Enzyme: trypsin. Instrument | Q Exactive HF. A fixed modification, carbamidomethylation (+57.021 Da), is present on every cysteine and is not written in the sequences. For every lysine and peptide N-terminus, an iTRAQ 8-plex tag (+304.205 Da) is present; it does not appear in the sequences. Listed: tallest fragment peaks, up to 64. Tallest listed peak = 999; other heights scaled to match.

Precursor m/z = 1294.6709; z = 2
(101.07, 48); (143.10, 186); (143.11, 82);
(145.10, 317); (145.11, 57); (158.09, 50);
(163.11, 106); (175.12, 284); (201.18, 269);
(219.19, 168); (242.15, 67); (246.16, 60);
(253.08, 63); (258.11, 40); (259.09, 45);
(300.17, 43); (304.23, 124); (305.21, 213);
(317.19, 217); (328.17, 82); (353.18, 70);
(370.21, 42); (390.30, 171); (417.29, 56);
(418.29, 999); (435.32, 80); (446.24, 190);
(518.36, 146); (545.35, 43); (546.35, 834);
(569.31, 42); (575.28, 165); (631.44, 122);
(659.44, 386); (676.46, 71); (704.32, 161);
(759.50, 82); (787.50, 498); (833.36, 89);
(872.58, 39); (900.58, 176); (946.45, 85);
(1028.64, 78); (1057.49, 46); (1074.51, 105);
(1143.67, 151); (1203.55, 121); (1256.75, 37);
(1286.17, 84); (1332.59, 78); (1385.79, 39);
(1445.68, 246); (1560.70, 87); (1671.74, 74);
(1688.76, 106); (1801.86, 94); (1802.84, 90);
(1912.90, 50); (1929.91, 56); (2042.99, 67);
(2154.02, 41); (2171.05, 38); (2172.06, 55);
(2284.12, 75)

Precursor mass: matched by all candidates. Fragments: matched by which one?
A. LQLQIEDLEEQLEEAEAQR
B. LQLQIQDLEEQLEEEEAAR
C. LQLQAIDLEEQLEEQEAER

B: LQLQIQDLEEQLEEEEAAR.

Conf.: 99%
Labelled peaks: [(418.29, "b1"), (546.35, "b2"), (787.50, "b4"), (659.44, "b3"), (175.12, "y1"), (1445.68, "y12"), (317.19, "y3"), (305.21, "cleaved tag"), (446.24, "y4"), (900.58, "b5"), (390.30, "a1"), (575.28, "y5"), (704.32, "y6"), (1143.67, "b7"), (518.36, "a2"), (631.44, "a3"), (1203.55, "y10"), (1688.76, "y14"), (1074.51, "y9"), (1801.86, "y15"), (833.36, "y7"), (1560.70, "y13"), (946.45, "y8"), (1286.17, "prec-17(2+)"), (759.50, "a4"), (1332.59, "y11"), (1028.64, "b6"), (1671.74, "y14-17"), (242.15, "internal-QL"), (2042.99, "y17"), (246.16, "y2"), (1929.91, "y16"), (2172.06, "y18 13C"), (158.09, "y1-17"), (101.07, "imm(Q)"), (1057.49, "y9-17"), (259.09, "internal-EE"), (300.17, "y3-17"), (370.21, "internal-QLQ"), (2154.02, "y18-17"), (258.11, "internal-EQ"), (1385.79, "b9"), (872.58, "a5"), (2171.05, "y18"), (1256.75, "b8")]